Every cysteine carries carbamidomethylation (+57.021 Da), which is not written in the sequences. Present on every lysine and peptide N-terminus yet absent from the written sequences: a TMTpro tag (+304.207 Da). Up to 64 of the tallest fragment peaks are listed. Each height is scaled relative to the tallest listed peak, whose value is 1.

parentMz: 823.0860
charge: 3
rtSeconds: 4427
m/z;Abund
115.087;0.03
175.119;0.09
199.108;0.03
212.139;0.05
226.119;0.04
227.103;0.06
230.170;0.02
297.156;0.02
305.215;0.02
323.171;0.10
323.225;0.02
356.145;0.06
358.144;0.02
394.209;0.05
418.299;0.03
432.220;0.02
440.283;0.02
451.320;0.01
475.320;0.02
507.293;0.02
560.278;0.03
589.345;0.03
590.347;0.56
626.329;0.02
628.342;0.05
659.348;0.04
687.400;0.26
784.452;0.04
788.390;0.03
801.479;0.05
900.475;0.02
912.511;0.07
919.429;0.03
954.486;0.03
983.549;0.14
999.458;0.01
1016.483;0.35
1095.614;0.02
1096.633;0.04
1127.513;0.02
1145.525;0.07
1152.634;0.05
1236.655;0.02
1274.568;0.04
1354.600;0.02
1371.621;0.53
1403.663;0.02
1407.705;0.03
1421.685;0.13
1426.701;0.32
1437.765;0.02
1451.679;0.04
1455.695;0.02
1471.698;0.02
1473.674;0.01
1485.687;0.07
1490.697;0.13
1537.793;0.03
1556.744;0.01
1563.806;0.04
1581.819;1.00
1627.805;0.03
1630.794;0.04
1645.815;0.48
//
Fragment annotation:
175.119: y1 +R
432.220: y4 +GAE
560.278: y5 +Q
659.348: y6 +V
788.390: y7 +E
919.429: y8 +M
1016.483: y9 +P
1145.525: y10 +E
1274.568: y11 +E
1371.621: y12 +P
418.299: b1 +I
475.320: b2 +G
590.347: b3 +D
687.400: b4 +P
784.452: b5 +P
912.511: b6 +Q
983.549: b7 +A
1096.633: b8 +L
999.458: y9-NH3
1127.513: y10-H2O
1354.600: y12-NH3
199.108: int PE-CO
226.119: int PQ
227.103: int PE
297.156: int PQA
323.171: int PPQ
356.145: int PEE
358.144: int EPM
394.209: int PPQA
507.293: int PPQAL
305.215: whole tag
Suggested sequence: IGDPPQALPEEPMEVQGAER
Estimated confidence: firm, 99%
Molecular formula: C100[13C]7H172N26[15N]2O36S
Error: -1.0 ppm
Intensity explained: 50%
Precursor neutral mass: 2466.236 Da

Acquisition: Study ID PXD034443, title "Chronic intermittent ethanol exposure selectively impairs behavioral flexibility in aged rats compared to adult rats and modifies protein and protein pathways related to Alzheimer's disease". Source species: Rattus norvegicus. Proteolysis: trypsin. MS instrument: Q Exactive HF.